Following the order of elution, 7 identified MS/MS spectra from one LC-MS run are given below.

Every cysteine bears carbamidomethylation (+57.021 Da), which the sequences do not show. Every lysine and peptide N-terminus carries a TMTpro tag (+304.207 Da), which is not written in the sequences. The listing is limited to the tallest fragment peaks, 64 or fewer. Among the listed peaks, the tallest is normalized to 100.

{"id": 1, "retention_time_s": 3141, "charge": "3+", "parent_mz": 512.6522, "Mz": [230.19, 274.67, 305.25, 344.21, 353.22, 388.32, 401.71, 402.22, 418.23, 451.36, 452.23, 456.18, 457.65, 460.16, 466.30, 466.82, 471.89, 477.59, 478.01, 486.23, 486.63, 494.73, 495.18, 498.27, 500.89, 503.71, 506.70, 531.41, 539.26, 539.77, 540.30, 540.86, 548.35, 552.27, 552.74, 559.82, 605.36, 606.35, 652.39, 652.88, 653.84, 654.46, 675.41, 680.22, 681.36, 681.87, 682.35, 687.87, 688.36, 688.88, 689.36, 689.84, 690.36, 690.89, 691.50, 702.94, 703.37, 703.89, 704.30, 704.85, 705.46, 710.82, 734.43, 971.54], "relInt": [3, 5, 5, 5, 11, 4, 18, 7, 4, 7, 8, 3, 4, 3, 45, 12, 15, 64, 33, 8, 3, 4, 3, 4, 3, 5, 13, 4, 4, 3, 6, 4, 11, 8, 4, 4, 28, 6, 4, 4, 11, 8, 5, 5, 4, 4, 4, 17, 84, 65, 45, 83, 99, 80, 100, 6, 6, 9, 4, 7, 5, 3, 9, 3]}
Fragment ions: b4^2 at 401.71; b1 at 418.23; y1 at 451.36; b5^2 at 466.30; prec-H2O^3 at 506.70; y2 at 548.35; y7^2 at 559.82; y3 at 605.36; y3 iso1 at 606.35; y4 at 734.43
Peptide: IIRDEGPK
Confidence: 90%

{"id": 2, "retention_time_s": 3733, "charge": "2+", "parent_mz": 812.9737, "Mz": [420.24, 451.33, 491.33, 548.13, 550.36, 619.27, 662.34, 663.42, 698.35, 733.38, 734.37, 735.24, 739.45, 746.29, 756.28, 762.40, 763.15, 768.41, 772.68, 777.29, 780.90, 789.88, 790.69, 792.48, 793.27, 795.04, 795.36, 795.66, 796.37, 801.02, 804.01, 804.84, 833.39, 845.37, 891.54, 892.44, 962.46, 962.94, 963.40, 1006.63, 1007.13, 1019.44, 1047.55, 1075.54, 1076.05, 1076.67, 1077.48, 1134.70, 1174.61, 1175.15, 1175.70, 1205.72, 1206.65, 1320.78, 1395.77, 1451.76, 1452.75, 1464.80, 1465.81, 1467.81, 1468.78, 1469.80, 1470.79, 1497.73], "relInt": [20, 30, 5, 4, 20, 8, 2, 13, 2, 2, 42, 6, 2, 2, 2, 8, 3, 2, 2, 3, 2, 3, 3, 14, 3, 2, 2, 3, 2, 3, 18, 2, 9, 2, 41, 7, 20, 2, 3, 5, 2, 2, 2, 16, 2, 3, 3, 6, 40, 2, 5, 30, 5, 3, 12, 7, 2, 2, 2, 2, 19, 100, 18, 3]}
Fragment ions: b1 at 420.24; y1 at 451.33; b2 at 491.33; y2 at 550.36; b4 at 619.27; y3 at 663.42; b5 at 734.37; b5 iso1 at 735.24; y4 at 792.48; prec-H2O^2 at 804.01; b6 at 833.39; y5 at 891.54; y5 iso1 at 892.44; b7 at 962.46; y6 at 1006.63; b8 at 1075.54; y8 at 1134.70; b9 at 1174.61; y9 at 1205.72; y9 iso1 at 1206.65
Peptide: DAGADVEIVK
Confidence: 99%
Protein: Streptogrisin-C (Serine protease C) (SGPC) (KY5_6144, A0A291QHT4)

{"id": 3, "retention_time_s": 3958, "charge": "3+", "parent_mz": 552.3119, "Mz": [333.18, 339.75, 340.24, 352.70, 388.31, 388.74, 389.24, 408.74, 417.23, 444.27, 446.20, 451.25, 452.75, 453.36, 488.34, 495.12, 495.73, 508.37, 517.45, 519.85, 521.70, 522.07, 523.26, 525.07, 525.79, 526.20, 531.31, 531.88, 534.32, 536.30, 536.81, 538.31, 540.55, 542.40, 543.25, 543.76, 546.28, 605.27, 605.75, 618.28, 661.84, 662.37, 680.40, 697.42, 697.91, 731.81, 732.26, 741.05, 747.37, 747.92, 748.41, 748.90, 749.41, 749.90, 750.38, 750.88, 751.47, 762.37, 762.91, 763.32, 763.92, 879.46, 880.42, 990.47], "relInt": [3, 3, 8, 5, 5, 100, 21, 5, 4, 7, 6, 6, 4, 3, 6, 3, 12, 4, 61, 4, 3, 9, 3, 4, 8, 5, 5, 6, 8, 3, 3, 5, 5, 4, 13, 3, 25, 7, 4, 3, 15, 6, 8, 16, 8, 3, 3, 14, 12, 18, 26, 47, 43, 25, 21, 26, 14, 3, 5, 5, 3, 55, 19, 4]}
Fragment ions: y3 at 333.18; b4^2 at 388.74; y4 at 446.20; b7^2 at 488.34; b8^2 at 531.88; b10^2 at 661.84; y6 at 680.40; b11^2 at 697.42; b12^2 at 741.05; a4 at 748.41; y9 at 879.46; y9 iso1 at 880.42
Peptide: SRLDGAASFLASR
Confidence: 99%
Protein: Beta-phosphoglucomutase (KY5_7209, A0A291QL20)

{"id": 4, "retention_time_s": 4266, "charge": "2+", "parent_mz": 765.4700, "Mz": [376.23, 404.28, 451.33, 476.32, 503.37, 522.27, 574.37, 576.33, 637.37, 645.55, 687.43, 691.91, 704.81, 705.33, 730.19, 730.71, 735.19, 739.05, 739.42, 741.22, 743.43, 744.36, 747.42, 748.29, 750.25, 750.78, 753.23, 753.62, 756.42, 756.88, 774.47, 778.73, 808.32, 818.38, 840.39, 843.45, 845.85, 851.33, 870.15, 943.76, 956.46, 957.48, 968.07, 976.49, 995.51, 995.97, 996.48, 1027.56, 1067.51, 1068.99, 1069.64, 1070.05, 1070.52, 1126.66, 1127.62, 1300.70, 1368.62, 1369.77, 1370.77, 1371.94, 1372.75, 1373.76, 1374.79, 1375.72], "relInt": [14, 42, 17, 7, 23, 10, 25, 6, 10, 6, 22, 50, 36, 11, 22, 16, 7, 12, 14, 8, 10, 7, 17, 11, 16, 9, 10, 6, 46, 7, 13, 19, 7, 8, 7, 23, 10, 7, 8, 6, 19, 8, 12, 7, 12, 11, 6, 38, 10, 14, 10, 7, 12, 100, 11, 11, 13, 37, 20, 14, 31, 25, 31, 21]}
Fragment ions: a1 at 376.23; b1 at 404.28; b2 at 503.37; b3 at 574.37; b4 at 687.43; y7-NH3 at 739.42; b5 at 774.47; y8 at 843.45; y9 at 956.46; y9 iso1 at 957.48; b8-H2O at 995.51; y10 at 1027.56; y11 at 1126.66; y11 iso1 at 1127.62
Peptide: VVALSPAATLQR
Confidence: 90%
Protein: Exodeoxyribonuclease 7 large subunit (xseA, A0A291QFH6)

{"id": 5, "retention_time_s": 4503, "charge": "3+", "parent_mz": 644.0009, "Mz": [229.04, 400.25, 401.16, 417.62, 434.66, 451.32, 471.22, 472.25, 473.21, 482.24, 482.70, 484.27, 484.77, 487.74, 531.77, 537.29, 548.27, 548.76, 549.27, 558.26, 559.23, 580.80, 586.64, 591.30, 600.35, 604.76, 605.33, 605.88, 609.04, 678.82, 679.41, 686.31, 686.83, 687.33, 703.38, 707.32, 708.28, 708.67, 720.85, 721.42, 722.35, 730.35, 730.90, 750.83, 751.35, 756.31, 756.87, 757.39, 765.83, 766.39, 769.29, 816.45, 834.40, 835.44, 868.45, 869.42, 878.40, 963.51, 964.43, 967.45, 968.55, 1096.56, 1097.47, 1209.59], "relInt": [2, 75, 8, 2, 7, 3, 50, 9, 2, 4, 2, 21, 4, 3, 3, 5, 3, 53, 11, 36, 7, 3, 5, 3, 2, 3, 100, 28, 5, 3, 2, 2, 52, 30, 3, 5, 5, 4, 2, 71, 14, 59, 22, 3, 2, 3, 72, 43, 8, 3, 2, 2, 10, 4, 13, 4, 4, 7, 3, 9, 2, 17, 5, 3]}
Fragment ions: y4 at 400.25; y4 iso1 at 401.16; y5 at 471.22; y5 iso1 at 472.25; y9^2 at 482.24; b6^2 at 484.27; y10^2 at 531.77; b7^2 at 548.76; y6 at 558.26; y6 iso1 at 559.23; b8^2 at 605.33; b9^2 at 686.83; y7-H2O at 703.38; y7 at 721.42; y7 iso1 at 722.35; b10^2 at 730.35; b4-H2O at 751.35; b11-H2O^2 at 756.87; b11^2 at 765.83; b4 at 769.29; y8 at 834.40; y8 iso1 at 835.44; b5 at 868.45; b14^2 at 878.40; y9 at 963.51; y9 iso1 at 964.43; b6 at 967.45; b6 iso1 at 968.55; b7 at 1096.56; b7 iso1 at 1097.47; b8 at 1209.59
Peptide: AYDDVVEIYSAPGAR
Confidence: 99%
Protein: TolB protein (KY5_0227c, A0A291Q171)

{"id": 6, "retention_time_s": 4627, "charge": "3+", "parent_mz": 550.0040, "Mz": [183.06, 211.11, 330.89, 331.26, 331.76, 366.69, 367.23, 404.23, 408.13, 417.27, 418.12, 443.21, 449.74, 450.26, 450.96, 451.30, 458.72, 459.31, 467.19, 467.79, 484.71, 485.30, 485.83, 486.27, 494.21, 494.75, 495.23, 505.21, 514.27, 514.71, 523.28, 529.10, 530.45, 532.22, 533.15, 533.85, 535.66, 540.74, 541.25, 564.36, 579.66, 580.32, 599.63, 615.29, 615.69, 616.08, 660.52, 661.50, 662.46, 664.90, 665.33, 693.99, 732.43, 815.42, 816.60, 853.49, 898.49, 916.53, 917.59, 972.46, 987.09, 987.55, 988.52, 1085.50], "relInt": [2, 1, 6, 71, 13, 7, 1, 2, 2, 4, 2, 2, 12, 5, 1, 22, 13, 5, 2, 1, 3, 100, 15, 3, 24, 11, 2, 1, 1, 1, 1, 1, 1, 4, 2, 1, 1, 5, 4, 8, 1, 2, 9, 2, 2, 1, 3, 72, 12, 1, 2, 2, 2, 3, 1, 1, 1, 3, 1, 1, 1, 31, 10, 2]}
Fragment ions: y3^2 at 331.26; y4^2 at 366.69; y5^2 at 417.27; b5-H2O^2 at 449.74; y1 at 451.30; b5^2 at 458.72; b6-H2O^2 at 485.30; b6^2 at 494.21; y2 at 564.36; b8^2 at 599.63; y3 at 661.50; y3 iso1 at 662.46; y4 at 732.43; b4 at 815.42; b4 iso1 at 816.60; b5 at 916.53; b5 iso1 at 917.59; b6 at 987.55; b6 iso1 at 988.52
Peptide: VTFYTAPIK
Confidence: 99%

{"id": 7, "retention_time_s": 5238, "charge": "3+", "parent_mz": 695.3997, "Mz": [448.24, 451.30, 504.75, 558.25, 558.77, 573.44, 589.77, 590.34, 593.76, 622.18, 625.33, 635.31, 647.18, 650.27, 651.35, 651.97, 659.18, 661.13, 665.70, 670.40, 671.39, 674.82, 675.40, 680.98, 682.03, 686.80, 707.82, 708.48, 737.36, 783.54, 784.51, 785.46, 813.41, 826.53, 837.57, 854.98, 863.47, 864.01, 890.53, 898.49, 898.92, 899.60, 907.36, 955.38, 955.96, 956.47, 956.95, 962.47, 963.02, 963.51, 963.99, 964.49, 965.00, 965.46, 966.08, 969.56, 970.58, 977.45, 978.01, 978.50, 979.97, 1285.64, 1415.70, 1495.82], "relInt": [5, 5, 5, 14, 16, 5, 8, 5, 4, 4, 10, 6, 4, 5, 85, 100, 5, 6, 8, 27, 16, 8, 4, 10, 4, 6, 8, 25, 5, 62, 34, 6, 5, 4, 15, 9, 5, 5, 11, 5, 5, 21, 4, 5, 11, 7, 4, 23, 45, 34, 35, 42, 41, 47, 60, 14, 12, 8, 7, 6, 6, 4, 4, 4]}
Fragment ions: b6^2 at 558.77; y5 at 573.44; b2 at 590.34; b7^2 at 593.76; b8^2 at 651.35; y6 at 670.40; b9^2 at 707.82; y7 at 783.54; y7 iso1 at 784.51; b12^2 at 863.47; y8 at 898.49; b13^2 at 898.92; b14^2 at 955.96; y9 at 969.56
Peptide: ERPIWEADIPLTAIR
Confidence: 99%
Protein: AB hydrolase-1 domain-containing protein (KY5_7314c, A0A291QL91)

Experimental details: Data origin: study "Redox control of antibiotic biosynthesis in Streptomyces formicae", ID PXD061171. The sample under study is from Streptomyces formicae. Experimental condition: material: whole-cell biomass; medium: SFM agar; time: 5 days growth. Protein cleavage by trypsin. The spectra come from Orbitrap Eclipse, and fragmentation was by CID. Fragments were measured at unit resolution, so match them within 0.5 m/z.